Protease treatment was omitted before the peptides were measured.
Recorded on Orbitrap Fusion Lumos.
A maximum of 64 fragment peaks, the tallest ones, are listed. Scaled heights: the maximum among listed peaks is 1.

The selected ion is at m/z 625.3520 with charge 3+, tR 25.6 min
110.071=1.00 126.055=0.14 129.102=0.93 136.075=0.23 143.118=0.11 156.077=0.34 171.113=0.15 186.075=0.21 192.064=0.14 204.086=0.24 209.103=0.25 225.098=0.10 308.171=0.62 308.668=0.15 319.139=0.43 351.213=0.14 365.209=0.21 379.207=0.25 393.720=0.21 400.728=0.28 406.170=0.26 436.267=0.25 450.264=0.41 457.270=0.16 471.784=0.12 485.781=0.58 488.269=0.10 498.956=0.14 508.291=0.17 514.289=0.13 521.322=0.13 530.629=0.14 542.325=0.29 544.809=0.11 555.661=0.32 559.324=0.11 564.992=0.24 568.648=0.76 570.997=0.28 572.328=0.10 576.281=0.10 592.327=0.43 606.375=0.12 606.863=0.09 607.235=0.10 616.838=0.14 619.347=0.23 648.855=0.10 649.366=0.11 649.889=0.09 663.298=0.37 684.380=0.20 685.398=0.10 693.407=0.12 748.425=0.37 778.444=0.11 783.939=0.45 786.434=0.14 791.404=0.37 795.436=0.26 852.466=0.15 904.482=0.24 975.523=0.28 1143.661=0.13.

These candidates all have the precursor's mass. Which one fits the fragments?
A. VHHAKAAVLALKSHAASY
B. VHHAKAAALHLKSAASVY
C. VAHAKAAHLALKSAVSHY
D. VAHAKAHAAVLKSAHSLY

Answer C: VAHAKAAHLALKSAVSHY.

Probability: 0.99
Peak labels:
110.071 → imm H
568.648 → y16^3
308.171 → b3
485.781 → b10^2
783.939 → y15^2
592.327 → y17^3
319.139 → y2
450.264 → b9^2
748.425 → y14^2
791.404 → y7
663.298 → y6
542.325 → b11^2
975.523 → y9
406.170 → y3
209.103 → internal AH
379.207 → b4
904.482 → y8
619.347 → prec-H2O^3
136.075 → imm Y
393.720 → b8^2
684.380 → y13^2
852.466 → y16^2
171.113 → b2
786.434 → b8
351.213 → a4
606.375 → b12^2
143.118 → a2
649.366 → b7
778.444 → b16^2
544.809 → y10^2
488.269 → y9^2
576.281 → y5
685.398 → b14^2
648.855 → y12^2
225.098 → internal SH
649.889 → b13^2